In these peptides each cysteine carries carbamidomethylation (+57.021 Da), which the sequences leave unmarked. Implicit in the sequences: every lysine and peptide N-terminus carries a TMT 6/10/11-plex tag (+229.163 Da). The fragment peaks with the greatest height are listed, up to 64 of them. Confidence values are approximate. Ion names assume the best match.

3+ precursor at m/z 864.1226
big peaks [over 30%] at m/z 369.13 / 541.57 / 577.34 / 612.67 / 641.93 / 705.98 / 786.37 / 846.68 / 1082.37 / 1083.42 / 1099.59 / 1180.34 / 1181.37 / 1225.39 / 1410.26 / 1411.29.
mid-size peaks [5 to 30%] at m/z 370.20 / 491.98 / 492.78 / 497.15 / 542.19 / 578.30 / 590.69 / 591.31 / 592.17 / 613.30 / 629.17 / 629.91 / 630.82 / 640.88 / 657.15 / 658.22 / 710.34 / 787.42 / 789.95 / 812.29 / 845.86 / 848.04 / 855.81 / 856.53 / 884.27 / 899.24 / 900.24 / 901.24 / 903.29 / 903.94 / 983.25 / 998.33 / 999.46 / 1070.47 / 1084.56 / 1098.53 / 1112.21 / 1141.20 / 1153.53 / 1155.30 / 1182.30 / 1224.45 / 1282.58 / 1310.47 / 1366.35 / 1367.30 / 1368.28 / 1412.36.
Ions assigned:
  369.13 y3 +PPR
  497.15 y4 +Q
  657.15 y5 +C
  786.37 y6 +E
  899.24 y7 +L
  1083.42 y9 +AI
  1180.34 y10 +P
  590.69 y10^2
  1366.35 y12 +GE
  884.27 b6
  983.25 b7 +V
  1082.37 b8 +V
  1153.53 b9 +A
  577.34 b9^2
  1224.45 b10 +A
  705.98 b12^2 +GE
  789.95 b14^2 +PA
  846.68 b15^2 +I
  710.34 y13-H2O^2
  903.29 y17^2 or b16^2
  370.20 y3 M+1
  658.22 y5 M+1
  787.42 y6 M+1
  900.24 y7 M+1
  1084.56 y9 M+1
Putative IDs:
- QNPTDVVVAAGEPAILECQPPR, probability 99%
Chemical formula: C109[13C]4H185N30[15N]O36S
Mass error: +1.4 ppm
Explained intensity: 44%
Cleavages seen: 13 of 21
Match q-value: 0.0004
Measured neutral mass: 2589.346 Da

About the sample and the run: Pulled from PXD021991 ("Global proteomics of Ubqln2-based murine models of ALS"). The study's record names Homo sapiens and Mus musculus. The sample: material: hippocampus; tmt channels: Ubqln2 knockout and wild type littermates mixed; method: TMT10-plex SPS-MS3, Orbitrap Fusion; fraction: 10. The proteins had been digested by trypsin. Fragment ions were generated by CID. Fragments were measured at unit resolution, so match them within 0.5 m/z.